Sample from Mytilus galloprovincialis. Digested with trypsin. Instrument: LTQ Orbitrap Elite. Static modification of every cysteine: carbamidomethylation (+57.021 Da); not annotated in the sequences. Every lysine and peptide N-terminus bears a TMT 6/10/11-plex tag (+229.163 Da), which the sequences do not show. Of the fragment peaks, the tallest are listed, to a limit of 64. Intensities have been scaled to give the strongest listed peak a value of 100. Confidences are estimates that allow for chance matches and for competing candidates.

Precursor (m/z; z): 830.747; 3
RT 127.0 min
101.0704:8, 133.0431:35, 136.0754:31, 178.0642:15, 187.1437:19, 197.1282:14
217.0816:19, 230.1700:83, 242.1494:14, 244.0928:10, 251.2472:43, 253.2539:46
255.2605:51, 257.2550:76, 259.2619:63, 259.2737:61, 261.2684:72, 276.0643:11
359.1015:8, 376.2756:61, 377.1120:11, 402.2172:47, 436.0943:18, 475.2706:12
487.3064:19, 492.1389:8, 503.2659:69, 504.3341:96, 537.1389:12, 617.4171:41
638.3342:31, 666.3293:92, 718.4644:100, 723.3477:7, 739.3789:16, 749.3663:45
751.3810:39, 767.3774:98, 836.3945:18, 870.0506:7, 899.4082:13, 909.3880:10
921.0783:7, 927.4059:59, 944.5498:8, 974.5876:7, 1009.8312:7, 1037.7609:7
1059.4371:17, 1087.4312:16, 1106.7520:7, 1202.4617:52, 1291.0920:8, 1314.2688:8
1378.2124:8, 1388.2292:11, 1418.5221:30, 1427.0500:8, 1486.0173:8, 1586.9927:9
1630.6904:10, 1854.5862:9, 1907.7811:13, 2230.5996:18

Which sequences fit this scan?
GDTYTCCDTDQLITIQK [very high]

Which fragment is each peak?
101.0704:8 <imm(Q)>, 133.0431:35 <imm(C(cam))>, 136.0754:31 <imm(Y)>, 178.0642:15 <none>, 187.1437:19 <none>, 197.1282:14 <none>
217.0816:19 <internal DT>, 230.1700:83 <intact tag>, 242.1494:14 <internal QL>, 244.0928:10 <internal DQ>, 251.2472:43 <none>, 253.2539:46 <none>
255.2605:51 <none>, 257.2550:76 <none>, 259.2619:63 <none>, 259.2737:61 <none>, 261.2684:72 <none>, 276.0643:11 <internal CD>
359.1015:8 <internal CDT-H2O>, 376.2756:61 <y1>, 377.1120:11 <internal CDT>, 402.2172:47 <b2>, 436.0943:18 <internal CCD>, 475.2706:12 <a3>
487.3064:19 <y2-NH3>, 492.1389:8 <internal CDTD>, 503.2659:69 <b3>, 504.3341:96 <y2>, 537.1389:12 <internal TCCD>, 617.4171:41 <y3>
638.3342:31 <a4>, 666.3293:92 <b4>, 718.4644:100 <y4>, 723.3477:7 <none>, 739.3789:16 <a5>, 749.3663:45 <b5-H2O>
751.3810:39 <none>, 767.3774:98 <b5>, 836.3945:18 <none>, 870.0506:7 <none>, 899.4082:13 <a6>, 909.3880:10 <b6-H2O>
921.0783:7 <none>, 927.4059:59 <b6>, 944.5498:8 <none>, 974.5876:7 <none>, 1009.8312:7 <none>, 1037.7609:7 <none>
1059.4371:17 <a7>, 1087.4312:16 <b7>, 1106.7520:7 <none>, 1202.4617:52 <b8>, 1291.0920:8 <none>, 1314.2688:8 <none>
1378.2124:8 <none>, 1388.2292:11 <none>, 1418.5221:30 <none>, 1427.0500:8 <none>, 1486.0173:8 <none>, 1586.9927:9 <none>
1630.6904:10 <none>, 1854.5862:9 <none>, 1907.7811:13 <none>, 2230.5996:18 <none>

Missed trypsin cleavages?
No missed cleavages.

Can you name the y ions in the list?
y1, y2, y3 and y4.

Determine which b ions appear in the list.
b2, b3, b4, b5, b6, b7 and b8.

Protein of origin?
Niemann-Pick C1 protein (MGAL_10B056956, A0A8B6FCZ5), residues 75 to 91.